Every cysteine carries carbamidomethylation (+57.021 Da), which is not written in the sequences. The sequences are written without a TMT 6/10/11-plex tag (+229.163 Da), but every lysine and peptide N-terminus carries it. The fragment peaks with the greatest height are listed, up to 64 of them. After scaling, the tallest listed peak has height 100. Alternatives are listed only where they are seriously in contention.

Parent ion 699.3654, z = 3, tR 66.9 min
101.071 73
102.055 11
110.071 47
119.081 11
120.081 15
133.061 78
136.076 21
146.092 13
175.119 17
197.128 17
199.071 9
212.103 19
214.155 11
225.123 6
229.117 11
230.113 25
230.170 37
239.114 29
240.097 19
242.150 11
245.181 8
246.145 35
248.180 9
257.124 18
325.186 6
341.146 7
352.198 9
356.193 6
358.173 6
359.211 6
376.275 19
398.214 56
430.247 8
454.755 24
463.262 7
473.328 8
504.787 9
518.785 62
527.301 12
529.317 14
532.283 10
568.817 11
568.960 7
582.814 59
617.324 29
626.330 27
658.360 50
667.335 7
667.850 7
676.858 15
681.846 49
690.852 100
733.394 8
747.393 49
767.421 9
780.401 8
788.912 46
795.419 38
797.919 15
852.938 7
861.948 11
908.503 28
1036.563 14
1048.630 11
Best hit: EAVEHLQQSELTQQLN (99%)
Calculated mass: 2095.0749 Da; Precursor mass error: -0.2 ppm; Share of listed intensity explained: 76%; Cleavages seen: 15 of 15; Protein: Apolipoprotein A-IV (APOA4, A0A8P0SHW2); Order not shown by the fragments: none
Identified fragments: 101.071 Imm-Q, 102.055 Imm-E, 110.071 Imm-H, 133.061 y1, 212.103 internal TQ-18, 214.155 internal LQ-28, 229.117 y2-17, 230.113 internal TQ, 230.170 whole tag, 242.150 internal LQ, 246.145 y2, 257.124 internal QQ, 356.193 y3-18, 358.173 internal TQQ, 359.211 b1, 398.214 b5^2, 430.247 b2, 454.755 b6^2, 518.785 b7^2, 529.317 b3, 582.814 b8^2, 617.324 b9-18^2, 626.330 b9^2, 658.360 b4, 681.846 b10-18^2, 690.852 b10^2, 747.393 b11^2, 767.421 a5, 788.912 b12-18^2, 795.419 b5, 797.919 b12^2, 852.938 b13-18^2, 861.948 b13^2, 908.503 b6, 1036.563 b7

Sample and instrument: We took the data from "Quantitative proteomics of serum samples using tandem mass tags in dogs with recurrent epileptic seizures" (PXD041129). Sample origin: Canis lupus. Recorded for this sample: material: serum. Digestion was done with trypsin. Instrument: Q Exactive.